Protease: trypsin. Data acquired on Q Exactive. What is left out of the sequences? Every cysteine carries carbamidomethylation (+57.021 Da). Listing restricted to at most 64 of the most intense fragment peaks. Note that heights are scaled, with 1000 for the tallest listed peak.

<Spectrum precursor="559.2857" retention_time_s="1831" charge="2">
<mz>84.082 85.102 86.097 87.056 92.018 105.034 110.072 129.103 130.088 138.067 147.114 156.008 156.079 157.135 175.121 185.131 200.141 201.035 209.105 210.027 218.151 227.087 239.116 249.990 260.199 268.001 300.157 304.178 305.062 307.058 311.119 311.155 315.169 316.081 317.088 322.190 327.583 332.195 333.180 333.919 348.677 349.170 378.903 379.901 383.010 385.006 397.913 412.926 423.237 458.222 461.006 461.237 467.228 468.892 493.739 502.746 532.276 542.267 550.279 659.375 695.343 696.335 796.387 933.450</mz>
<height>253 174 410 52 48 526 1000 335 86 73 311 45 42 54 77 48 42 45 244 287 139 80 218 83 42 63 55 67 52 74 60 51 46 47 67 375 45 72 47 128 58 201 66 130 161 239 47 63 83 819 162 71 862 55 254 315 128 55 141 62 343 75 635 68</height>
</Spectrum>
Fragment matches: 147.114 y(1), 218.151 y(2), 332.195 y(3), 461.237 y(4), 532.276 y(5), 695.343 y(6), 796.387 y(7), 933.450 y(8), 467.228 y(8)²⁺, 502.746 y(9)²⁺, 185.131 b(2), 322.190 b(3), 423.237 b(4), 129.103 y(1)-H2O, 130.088 y(1)-NH3, 200.141 y(2)-H2O, 315.169 y(3)-NH3, 458.222 y(8)-H2O²⁺, 493.739 y(9)-H2O²⁺, 304.178 b(3)-H2O, 157.135 a(2), 550.279 p-H2O²⁺, 209.105 internal-AH, 239.116 internal-HT, 84.082 immonium K-NH3, 86.097 immonium L/I, 87.056 immonium N, 110.072 immonium H
Top hit: IAHTYAENAK
How sure: 0.99
Other candidates: none
Elemental formula: C49H76N14O16 | Monoisotopic mass: 1116.5564 Da | Error: +0.4 ppm | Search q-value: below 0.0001